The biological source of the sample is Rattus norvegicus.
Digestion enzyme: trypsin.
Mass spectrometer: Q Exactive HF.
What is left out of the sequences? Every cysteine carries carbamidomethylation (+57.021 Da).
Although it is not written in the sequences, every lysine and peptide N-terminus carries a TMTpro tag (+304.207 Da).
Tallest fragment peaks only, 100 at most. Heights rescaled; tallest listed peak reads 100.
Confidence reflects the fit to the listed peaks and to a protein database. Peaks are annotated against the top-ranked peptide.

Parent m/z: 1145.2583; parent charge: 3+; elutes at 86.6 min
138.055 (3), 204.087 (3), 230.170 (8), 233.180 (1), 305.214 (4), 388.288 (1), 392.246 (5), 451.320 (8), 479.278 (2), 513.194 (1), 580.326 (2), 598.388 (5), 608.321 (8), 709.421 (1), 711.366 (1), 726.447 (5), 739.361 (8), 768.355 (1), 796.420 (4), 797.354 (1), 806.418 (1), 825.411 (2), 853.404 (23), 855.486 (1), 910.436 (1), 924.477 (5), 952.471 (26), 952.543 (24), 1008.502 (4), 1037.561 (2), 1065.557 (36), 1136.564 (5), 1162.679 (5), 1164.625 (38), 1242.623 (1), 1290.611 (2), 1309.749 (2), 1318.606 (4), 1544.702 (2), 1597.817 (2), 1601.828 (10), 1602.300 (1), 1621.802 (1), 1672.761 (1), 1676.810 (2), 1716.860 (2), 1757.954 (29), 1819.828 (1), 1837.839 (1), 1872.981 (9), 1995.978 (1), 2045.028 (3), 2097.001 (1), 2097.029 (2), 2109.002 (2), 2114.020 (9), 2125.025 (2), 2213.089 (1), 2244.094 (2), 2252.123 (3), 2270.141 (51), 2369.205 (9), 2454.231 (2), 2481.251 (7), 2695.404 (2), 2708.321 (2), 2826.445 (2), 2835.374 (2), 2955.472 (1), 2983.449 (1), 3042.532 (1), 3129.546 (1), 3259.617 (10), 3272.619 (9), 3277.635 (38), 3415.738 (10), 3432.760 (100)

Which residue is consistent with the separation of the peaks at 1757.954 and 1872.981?
For a gap of 115.027, the match is aspartate (D), with residue mass 115.027.

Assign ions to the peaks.
305.214 whole tag; 392.246 b_1+; 451.320 y_1+; 479.278 b_2+; 513.194 internal PQGDD; 580.326 a_3+; 598.388 y_2+; 608.321 b_3+; 709.421 y_3-NH3+; 711.366 a_4+; 726.447 y_3+; 739.361 b_4+; 825.411 a_5+; 853.404 b_5+; 855.486 y_4+; 924.477 a_6+; 952.471 b_6+; 952.543 y_5+; 1037.561 a_7+; 1065.557 b_7+; 1162.679 y_7+; 1164.625 b_8+; 1309.749 y_8+; 1676.810 b_13+; 1757.954 y_11+; 1872.981 y_12+; 1995.978 b_15+; 2045.028 y_14+; 2097.029 a_16+; 2125.025 b_16+; 2252.123 y_16-H2O+; 2270.141 y_16+; 2369.205 y_17+; 2695.404 y_20+; 2708.321 b_21+; 2826.445 y_21+; 2955.472 y_22+; 2983.449 b_23+; 3042.532 y_23+

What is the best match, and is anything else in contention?
  SSEMNVLVPQGDDYREFPIPEQFK [99%]

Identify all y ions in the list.
y1, y2, y3, y4, y5, y7, y8, y11, y12, y14, y16, y17, y20, y21, y22 and y23.

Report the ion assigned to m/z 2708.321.
It is b_21+ at m/z 2708.321: the first 21 residues (SSEMNVLVPQGDDYREFPIPE), charge 1+.

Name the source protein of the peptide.
Adenylyl cyclase-associated protein 2 (Cap2, P52481), residues 437 to 460.

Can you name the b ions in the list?
b1, b2, b3, b4, b5, b6, b7, b8, b13, b15, b16, b21 and b23.